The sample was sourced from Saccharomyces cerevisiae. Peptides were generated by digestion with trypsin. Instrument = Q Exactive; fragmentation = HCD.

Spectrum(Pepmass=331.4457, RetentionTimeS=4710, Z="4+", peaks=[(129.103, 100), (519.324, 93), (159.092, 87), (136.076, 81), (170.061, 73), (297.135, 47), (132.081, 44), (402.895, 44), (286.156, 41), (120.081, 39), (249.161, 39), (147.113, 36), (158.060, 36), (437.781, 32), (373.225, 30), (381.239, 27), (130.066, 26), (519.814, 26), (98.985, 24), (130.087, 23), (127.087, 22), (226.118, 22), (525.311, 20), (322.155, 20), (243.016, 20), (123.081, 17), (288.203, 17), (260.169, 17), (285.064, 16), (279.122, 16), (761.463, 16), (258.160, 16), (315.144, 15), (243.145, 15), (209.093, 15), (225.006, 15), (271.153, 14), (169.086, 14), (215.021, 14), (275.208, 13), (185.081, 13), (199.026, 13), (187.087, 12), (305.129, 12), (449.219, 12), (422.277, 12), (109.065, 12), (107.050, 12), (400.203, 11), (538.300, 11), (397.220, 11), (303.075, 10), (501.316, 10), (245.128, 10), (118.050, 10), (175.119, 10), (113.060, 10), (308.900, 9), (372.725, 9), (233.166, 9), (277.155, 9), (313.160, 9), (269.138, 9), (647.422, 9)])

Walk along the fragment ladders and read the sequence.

Precursor m/z 331.4457, charge 4+, neutral mass 1321.754 Da.

y ladder, starting at 19.018 for water plus a proton, read from the C-terminus:
y1 147.113: +128.095 = K
y2 275.208: +128.095 = K
y3 422.277: +147.069 = F
y4 519.324: +97.047 = P
y5 647.422: +128.098 = K
y6 761.463: +114.041 = N
Beyond the last y ion, up to the whole peptide (MH+): 561.30 = an unassigned stretch

b series | from N-terminus | start H+ (1.007):
b2 286.156: +285.149 = a gap consistent with E + R, or V + W
b3 449.219: +163.063 = Y

Given the precursor mass, the b ion at 449.219 and the y ion at 761.463 break bonds that are 113.09 apart: L/I

Combined: <285.149>YLNKPFKK. These steps give only the mass of each gap. L = Leu or Ile.

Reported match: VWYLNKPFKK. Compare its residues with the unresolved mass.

Gap 285.149 -> VW (285.148)
Its calculated mass is 1321.755 Da, and the precursor gives 1321.754.

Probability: 0.99
Fragment matches:
147.113,y(1)
275.208,y(2)
422.277,y(3)
519.324,y(4)
260.169,y(4)^2
647.422,y(5)
761.463,y(6)
381.239,y(6)^2
437.781,y(7)^2
286.156,b(2)
449.219,b(3)
129.103,y(1)-18
130.087,y(1)-17
501.316,y(4)-18
372.725,y(6)-17^2
258.160,a(2)
373.225,KPF internal
120.081,F immonium
136.076,Y immonium
159.092,W immonium